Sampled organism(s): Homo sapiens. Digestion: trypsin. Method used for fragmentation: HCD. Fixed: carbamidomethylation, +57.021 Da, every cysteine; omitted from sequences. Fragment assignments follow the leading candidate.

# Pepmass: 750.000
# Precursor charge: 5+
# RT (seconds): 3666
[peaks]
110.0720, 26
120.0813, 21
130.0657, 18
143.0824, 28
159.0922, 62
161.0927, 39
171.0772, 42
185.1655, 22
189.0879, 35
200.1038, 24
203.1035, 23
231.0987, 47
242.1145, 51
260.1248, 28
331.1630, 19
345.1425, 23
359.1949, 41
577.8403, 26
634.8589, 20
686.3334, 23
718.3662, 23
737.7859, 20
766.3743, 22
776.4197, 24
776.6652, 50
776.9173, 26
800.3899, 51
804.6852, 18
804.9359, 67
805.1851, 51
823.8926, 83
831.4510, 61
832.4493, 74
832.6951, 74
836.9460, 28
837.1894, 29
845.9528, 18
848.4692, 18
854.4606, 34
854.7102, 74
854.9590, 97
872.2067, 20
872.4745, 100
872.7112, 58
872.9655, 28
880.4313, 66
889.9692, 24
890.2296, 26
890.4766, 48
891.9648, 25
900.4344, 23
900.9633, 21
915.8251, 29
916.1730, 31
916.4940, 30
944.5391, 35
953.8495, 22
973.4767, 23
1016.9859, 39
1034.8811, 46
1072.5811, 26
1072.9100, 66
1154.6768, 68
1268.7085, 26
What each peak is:
imm H 110.0720
a2 161.0927
b2-H2O 171.0772
b2 189.0879
b3-H2O 242.1145
b3 260.1248
b4 331.1630
y3 359.1949
y23^3 848.4692
y25^3 915.8251
y28^3 1034.8811
y29^3 1072.5811
y29^3 isotope 1072.9100
Match: TSAAAQLDELMAHLTEMQAKVAVRADAGKKHLPDK picked at isotope +1
Posterior probability: 60%
Also possible: another sequence or form, probability 40%
Neutral mass: 3744.964 Da (M+1 peak)